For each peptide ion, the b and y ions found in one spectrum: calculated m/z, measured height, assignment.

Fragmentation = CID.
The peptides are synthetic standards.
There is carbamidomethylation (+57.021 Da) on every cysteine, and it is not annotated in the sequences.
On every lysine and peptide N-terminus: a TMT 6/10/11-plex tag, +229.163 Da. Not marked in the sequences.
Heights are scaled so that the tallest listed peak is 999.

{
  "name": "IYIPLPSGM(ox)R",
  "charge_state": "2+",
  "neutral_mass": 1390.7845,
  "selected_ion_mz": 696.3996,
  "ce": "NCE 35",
  "peaks": [[343.2543, 400, "b1"], [506.3176, 400, "b2"], [619.4017, 999, "b3"], [773.3975, 599, "y7"], [829.5385, 400, "b5"], [1049.5448, 400, "y9"]]
}

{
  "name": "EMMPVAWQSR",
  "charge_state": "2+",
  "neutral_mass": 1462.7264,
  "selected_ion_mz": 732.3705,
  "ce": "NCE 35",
  "peaks": [[262.1510, 10, "y2"], [359.2128, 420, "b1"], [390.2096, 20, "y3"], [487.7475, 30, "y8^2"], [490.2533, 549, "b2"], [553.2677, 10, "y9^2"], [576.2889, 80, "y4"], [621.2938, 659, "b3"], [647.3260, 120, "y5"], [718.3466, 90, "b4"], [746.3944, 50, "y6"], [817.4150, 350, "b5"], [843.4471, 999, "y7"], [888.4521, 549, "b6"], [974.4877, 360, "y8"], [1074.5314, 200, "b7"], [1105.5281, 450, "y9"], [1202.5900, 100, "b8"], [1289.6219, 130, "b9"]]
}

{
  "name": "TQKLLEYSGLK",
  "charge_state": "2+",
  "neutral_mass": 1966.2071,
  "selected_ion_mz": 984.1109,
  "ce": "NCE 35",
  "peaks": [[376.2757, 530, "y1"], [398.7419, 15, "y5^2"], [459.2765, 76, "b2"], [463.2632, 76, "y6^2"], [489.3598, 91, "y2"], [521.8549, 45, "b5^2"], [546.3813, 363, "y3"], [576.3473, 45, "y8^2"], [586.3762, 136, "b6^2"], [633.4133, 439, "y4"], [667.9078, 15, "b7^2"], [711.4238, 30, "b8^2"], [739.9346, 272, "b9^2"], [754.9763, 182, "y9^2"], [796.4766, 999, "y5"], [816.5344, 424, "b3"], [819.0056, 394, "y10^2"], [925.5192, 454, "y6"], [929.6184, 394, "b4"], [1038.6033, 409, "y7"], [1042.7025, 439, "b5"], [1151.6874, 318, "y8"], [1171.7451, 787, "b6"], [1334.8083, 348, "b7"], [1421.8405, 212, "b8"], [1478.8619, 166, "b9"], [1508.9452, 121, "y9"], [1591.9459, 424, "b10"], [1637.0038, 106, "y10"]]
}